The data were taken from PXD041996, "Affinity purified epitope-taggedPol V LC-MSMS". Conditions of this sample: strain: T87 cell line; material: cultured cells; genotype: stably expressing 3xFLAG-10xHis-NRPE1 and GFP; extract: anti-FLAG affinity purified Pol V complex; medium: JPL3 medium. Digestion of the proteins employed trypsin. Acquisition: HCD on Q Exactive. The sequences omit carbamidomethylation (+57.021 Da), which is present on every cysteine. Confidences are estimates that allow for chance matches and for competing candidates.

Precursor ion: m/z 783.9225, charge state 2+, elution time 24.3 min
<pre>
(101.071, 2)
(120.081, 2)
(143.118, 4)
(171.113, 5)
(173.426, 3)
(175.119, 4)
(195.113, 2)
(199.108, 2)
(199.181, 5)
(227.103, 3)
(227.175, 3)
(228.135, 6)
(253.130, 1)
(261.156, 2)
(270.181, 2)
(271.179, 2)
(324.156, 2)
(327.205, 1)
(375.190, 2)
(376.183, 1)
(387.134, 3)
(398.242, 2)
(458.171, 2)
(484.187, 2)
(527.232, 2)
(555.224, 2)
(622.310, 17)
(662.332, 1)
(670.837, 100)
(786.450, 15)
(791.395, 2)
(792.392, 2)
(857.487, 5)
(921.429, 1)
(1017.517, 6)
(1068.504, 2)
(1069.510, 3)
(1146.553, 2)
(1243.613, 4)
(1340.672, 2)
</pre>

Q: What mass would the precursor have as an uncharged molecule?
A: A neutral mass of 1565.830 Da follows from (m/z − 1.00728) × 2.

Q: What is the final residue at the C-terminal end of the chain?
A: Arginine, i.e. R.

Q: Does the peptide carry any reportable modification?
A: Nope.

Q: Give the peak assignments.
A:
y_1: 175.12
y_7: 786.45
y_8: 857.49
y_9: 1017.52
y_10: 1146.55
y_11: 1243.61
y_11++: 622.31
y_12: 1340.67
y_12++: 670.84
b_2: 227.18
y_2-NH3: 271.18
a_2: 199.18
internal-PP: 195.11
internal-PE-CO: 199.11
internal-PE: 227.10
internal-PPE: 324.16
internal-PEC: 387.13
internal-PECA: 458.17
internal-PPEC: 484.19
internal-PPECA: 555.22

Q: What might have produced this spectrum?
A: ILPPECAPNSSILR 0.99
Probable second peptide in the scan: AVVQVFEGTSGIDNK [z=2] - b_2 171.11, y_2 261.16, b_3 270.18, y_3 376.18, b_4 398.24, y_8 791.40